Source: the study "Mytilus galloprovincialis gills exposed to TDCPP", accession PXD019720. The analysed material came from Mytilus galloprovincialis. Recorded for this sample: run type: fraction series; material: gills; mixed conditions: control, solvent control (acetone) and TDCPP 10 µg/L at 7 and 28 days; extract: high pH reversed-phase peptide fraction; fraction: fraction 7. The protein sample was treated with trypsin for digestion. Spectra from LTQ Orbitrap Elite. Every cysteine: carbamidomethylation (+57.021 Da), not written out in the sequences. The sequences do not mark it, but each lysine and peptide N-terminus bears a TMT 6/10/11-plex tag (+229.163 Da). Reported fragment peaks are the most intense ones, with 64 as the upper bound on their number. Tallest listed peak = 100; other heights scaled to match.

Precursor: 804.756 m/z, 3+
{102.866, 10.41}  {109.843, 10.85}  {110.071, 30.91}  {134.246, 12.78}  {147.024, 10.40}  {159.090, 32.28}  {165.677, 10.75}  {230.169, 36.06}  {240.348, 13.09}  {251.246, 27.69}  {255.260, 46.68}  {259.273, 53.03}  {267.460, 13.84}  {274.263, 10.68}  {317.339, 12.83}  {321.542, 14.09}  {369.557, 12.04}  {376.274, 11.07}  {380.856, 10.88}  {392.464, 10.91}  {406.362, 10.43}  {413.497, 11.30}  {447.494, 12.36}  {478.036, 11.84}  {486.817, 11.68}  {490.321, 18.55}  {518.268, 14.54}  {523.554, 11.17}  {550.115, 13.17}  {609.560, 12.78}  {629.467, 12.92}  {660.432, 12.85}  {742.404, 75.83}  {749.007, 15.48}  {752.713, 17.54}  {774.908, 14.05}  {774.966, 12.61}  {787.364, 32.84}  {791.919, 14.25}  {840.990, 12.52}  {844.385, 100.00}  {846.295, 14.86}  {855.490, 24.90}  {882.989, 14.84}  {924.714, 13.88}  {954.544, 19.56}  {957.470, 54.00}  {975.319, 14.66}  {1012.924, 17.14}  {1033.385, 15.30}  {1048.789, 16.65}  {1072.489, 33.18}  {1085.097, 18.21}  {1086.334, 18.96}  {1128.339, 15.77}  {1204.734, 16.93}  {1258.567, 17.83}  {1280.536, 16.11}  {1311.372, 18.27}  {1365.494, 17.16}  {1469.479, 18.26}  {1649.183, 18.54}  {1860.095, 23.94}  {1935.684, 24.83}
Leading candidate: FIHDIVSLWDIGPGDQQSR
Confidence in the match: almost certain
Mods: only the fixed ones
Calculated mass: 2411.2436 Da
Protein: VWFA domain-containing protein (MGAL_10B019110, A0A8B6EJR9)
Protein positions: 54-72
Order not shown by the fragments: F1-I2, H3-D4, S7-L8, P13-D15, Q16-R19
Peak identities: imm H 110.071, imm W 159.090, tag ion 230.169, b2 490.321, y4 518.268, b4 742.404, y7 787.364, y8 844.385, b5 855.490, b6 954.544, y9 957.470, y10 1072.489, y11 1258.567